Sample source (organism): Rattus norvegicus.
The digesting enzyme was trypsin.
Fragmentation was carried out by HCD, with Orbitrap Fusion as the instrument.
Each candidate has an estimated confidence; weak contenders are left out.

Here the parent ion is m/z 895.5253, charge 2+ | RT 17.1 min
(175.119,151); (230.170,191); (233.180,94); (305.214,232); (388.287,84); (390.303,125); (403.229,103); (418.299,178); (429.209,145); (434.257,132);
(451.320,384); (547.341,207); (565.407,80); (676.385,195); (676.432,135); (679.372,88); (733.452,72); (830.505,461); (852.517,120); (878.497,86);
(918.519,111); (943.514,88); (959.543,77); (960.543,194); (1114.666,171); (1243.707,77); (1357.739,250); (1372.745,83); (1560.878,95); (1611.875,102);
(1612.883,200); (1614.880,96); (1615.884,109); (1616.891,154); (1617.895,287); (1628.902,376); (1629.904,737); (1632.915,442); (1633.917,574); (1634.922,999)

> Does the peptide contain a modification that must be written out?
Yes, it has a TMTpro tag on the N-terminus and a TMTpro tag on K10.

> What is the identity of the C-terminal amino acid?
K (lysine).

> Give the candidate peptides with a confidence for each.
[TMTpro]-LEEQRPGPQK[TMTpro]
Posterior probability: 99%

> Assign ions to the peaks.
451.320  y1
676.432  y3
733.452  y4
830.505  y5
1114.666  y7
1243.707  y8
1372.745  y9
418.299  b1
547.341  b2
676.385  b3
960.543  b5
943.514  b5-NH3
390.303  a1
305.214  tag ion

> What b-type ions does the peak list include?
b1, b2, b3 and b5.

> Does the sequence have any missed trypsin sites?
Zero.